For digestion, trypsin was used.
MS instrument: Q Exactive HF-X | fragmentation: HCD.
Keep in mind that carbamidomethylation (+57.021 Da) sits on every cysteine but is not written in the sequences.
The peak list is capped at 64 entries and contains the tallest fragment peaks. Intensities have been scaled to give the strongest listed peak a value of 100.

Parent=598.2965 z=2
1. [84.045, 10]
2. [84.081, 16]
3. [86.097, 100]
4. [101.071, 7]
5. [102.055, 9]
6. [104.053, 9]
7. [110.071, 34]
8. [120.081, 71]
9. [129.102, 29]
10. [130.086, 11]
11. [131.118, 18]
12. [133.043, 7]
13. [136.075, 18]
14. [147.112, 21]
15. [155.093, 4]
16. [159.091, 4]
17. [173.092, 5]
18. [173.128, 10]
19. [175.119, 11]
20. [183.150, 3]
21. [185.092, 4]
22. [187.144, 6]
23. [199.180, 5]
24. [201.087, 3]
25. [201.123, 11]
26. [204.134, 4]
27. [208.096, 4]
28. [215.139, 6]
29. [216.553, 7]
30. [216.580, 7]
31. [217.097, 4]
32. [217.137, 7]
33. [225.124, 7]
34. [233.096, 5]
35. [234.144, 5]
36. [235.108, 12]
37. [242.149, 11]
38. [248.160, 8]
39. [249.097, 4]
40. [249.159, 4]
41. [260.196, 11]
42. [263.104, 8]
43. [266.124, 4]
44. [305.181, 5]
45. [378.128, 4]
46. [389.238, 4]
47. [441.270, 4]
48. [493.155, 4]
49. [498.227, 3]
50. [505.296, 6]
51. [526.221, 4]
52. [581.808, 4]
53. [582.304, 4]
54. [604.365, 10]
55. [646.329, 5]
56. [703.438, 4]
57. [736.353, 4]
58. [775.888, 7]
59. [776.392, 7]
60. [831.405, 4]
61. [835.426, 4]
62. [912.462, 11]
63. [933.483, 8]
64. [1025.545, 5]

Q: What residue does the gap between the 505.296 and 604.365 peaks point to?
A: For a gap of 99.069, the match is valine (V), with residue mass 99.068.

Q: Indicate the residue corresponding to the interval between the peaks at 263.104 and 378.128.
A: The gap is 115.024, which matches aspartate (D), residue mass 115.027.

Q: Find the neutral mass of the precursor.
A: Take the m/z, subtract 1.00728, multiply what remains by 2, and you get 1194.578 Da.

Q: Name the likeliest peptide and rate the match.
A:
1) FDDDVVSLASK (99%)

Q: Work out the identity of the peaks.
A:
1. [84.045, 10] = unassigned
2. [84.081, 16] = imm(K-NH3)
3. [86.097, 100] = imm(L/I)
4. [101.071, 7] = unassigned
5. [102.055, 9] = unassigned
6. [104.053, 9] = unassigned
7. [110.071, 34] = unassigned
8. [120.081, 71] = imm(F)
9. [129.102, 29] = y1-H2O
10. [130.086, 11] = y1-NH3
11. [131.118, 18] = unassigned
12. [133.043, 7] = unassigned
13. [136.075, 18] = unassigned
14. [147.112, 21] = y1
15. [155.093, 4] = unassigned
16. [159.091, 4] = unassigned
17. [173.092, 5] = unassigned
18. [173.128, 10] = int(SL-CO)
19. [175.119, 11] = unassigned
20. [183.150, 3] = unassigned
21. [185.092, 4] = unassigned
22. [187.144, 6] = unassigned
23. [199.180, 5] = unassigned
24. [201.087, 3] = unassigned
25. [201.123, 11] = int(SL)
26. [204.134, 4] = unassigned
27. [208.096, 4] = unassigned
28. [215.139, 6] = unassigned
29. [216.553, 7] = unassigned
30. [216.580, 7] = unassigned
31. [217.097, 4] = unassigned
32. [217.137, 7] = unassigned
33. [225.124, 7] = unassigned
34. [233.096, 5] = unassigned
35. [234.144, 5] = y2
36. [235.108, 12] = a2
37. [242.149, 11] = unassigned
38. [248.160, 8] = unassigned
39. [249.097, 4] = unassigned
40. [249.159, 4] = unassigned
41. [260.196, 11] = unassigned
42. [263.104, 8] = b2
43. [266.124, 4] = unassigned
44. [305.181, 5] = y3
45. [378.128, 4] = b3
46. [389.238, 4] = unassigned
47. [441.270, 4] = unassigned
48. [493.155, 4] = b4
49. [498.227, 3] = unassigned
50. [505.296, 6] = y5
51. [526.221, 4] = unassigned
52. [581.808, 4] = unassigned
53. [582.304, 4] = unassigned
54. [604.365, 10] = y6
55. [646.329, 5] = unassigned
56. [703.438, 4] = y7
57. [736.353, 4] = unassigned
58. [775.888, 7] = unassigned
59. [776.392, 7] = unassigned
60. [831.405, 4] = unassigned
61. [835.426, 4] = unassigned
62. [912.462, 11] = unassigned
63. [933.483, 8] = y9
64. [1025.545, 5] = unassigned

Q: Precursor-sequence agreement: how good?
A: The theoretical m/z is 598.2957, which gives an error of +1.3 ppm.

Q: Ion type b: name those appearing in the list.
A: b2, b3 and b4.

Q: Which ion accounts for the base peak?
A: m/z 86.097 is labelled imm(L/I), which refers to the immonium ion of leucine or isoleucine.

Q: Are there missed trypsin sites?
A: It has none.